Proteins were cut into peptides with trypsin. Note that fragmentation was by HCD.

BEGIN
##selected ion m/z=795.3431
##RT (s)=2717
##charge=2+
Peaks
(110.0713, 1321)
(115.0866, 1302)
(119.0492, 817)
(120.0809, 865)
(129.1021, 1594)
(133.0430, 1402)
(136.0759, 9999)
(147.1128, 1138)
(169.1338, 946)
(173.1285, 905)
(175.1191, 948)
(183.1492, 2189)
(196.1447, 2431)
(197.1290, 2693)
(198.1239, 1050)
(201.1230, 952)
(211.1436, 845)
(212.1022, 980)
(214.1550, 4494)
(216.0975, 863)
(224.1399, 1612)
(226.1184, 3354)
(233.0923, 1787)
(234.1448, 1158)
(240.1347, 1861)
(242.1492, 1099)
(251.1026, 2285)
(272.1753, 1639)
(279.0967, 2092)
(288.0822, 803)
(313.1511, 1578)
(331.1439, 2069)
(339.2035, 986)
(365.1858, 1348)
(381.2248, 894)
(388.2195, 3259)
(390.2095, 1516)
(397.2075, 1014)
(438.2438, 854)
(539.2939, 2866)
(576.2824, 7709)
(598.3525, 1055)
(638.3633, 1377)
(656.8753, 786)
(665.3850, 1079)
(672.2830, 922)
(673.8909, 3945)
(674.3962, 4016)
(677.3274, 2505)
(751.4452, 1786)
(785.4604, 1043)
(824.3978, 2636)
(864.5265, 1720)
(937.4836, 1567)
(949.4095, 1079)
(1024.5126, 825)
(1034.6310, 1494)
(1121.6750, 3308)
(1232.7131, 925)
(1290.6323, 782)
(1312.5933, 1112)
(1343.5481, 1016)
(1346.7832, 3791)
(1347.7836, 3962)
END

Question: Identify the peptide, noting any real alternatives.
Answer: YDGDDSLFTPNMSK
Estimated confidence: confident

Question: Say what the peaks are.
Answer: 120.0809 = Imm-F | 129.1021 = y1-H2O | 136.0759 = Imm-Y | 147.1128 = y1 | 234.1448 = y2 | 251.1026 = a2 | 279.0967 = b2 | 288.0822 = int DGD | 313.1511 = int TPN | 365.1858 = y3 | 576.2824 = y5 | 677.3274 = y6 | 824.3978 = y7 | 937.4836 = y8 | 1024.5126 = y9
Looks chimeric with: QLPQSGLLLVTGPHK (2+, m/z 794.47): 242.1492 = b2 | 339.2035 = b3 | 381.2248 = y3 | 438.2438 = y4 | 539.2939 = y5 | 638.3633 = y6 | 751.4452 = y7 | 864.5265 = y8 | 1034.6310 = y10 | 1121.6750 = y11 | 1346.7832 = y13